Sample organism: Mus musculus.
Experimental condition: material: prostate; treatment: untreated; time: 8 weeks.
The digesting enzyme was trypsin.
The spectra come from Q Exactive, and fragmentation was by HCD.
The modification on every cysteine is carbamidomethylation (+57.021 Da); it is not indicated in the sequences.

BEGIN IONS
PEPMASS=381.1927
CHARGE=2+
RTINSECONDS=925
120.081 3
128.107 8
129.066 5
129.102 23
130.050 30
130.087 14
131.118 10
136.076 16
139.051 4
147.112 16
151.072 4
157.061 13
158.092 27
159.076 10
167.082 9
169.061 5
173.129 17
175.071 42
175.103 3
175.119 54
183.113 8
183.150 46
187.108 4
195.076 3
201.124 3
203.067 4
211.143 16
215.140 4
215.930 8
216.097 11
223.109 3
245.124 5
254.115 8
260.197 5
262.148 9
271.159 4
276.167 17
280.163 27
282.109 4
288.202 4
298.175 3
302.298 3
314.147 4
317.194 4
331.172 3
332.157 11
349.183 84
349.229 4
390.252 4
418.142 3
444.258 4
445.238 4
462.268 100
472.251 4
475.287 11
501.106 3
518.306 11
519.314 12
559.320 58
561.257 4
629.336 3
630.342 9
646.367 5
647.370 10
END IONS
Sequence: DSPLSSR [high]
Calculated mass: 760.3715 Da
Error: -0.9 ppm
Matched intensity: 61%
Bonds covered: 5 of 6
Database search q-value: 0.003
Protein match: Heat shock protein beta-8 (Hspb8, Q9JK92)
Protein positions: 23-29
Neutral mass: 760.371 Da
Assigned peaks: y1 at 175.119; y2 at 262.148; y3 at 349.183; y4 at 462.268; y5 at 559.320; y5++ at 280.163; b2 at 203.067; y1-NH3 at 158.092; y2-NH3 at 245.124; y3-H2O at 331.172; y3-NH3 at 332.157; y4-H2O at 444.258; y4-NH3 at 445.238; y5-H2O++ at 271.159; b3-H2O at 282.109; a2 at 175.071; int LS-CO at 173.129; int LS-H2O at 183.113; int PL-CO at 183.150; int LS at 201.124; int PL at 211.143; int SPL at 298.175